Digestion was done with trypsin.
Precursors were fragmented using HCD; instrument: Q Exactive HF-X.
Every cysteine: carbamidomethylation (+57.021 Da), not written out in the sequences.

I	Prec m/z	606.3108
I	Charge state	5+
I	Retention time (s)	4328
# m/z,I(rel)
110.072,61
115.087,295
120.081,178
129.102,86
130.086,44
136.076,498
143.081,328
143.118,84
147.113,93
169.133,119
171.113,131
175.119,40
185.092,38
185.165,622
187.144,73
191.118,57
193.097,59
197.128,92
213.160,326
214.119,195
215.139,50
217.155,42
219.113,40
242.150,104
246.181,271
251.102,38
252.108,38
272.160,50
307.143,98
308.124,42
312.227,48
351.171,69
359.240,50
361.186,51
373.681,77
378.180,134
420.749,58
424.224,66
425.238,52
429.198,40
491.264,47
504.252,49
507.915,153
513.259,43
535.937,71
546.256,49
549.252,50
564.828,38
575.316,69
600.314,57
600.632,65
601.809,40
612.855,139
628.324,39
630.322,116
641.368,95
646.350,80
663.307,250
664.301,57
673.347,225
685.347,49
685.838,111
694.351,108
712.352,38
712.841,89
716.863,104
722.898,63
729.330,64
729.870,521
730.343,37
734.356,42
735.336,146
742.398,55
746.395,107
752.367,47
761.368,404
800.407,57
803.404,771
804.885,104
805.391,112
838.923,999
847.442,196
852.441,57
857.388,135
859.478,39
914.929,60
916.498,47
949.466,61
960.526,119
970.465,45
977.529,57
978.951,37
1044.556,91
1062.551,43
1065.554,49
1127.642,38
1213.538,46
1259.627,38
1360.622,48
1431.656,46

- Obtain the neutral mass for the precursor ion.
  3026.518 Da, calculated as (m/z − 1.00728) × 5.

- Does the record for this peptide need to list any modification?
  No, nothing to report.

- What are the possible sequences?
  - VIVLNHPGQIGAGYSPVLDCHTAHIACK	near certain

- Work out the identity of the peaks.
  110.07 immonium H
129.10 y1-18
130.09 y1-17
136.08 immonium Y
147.11 y1
185.17 a2
213.16 b2
242.15 internal-IGA
307.14 y2
308.12 internal-GYS
312.23 b3
378.18 y3
425.24 internal-PVLD
491.26 y4
507.92 y13^3
549.25 y9^2
564.83 b11^2
628.32 y5
663.31 y11^2
712.84 y12^2
752.37 y21^3
761.37 y13^2
800.41 y7
804.89 y14^2
805.39 y14^2 13C
914.93 y16^2
978.95 y18^2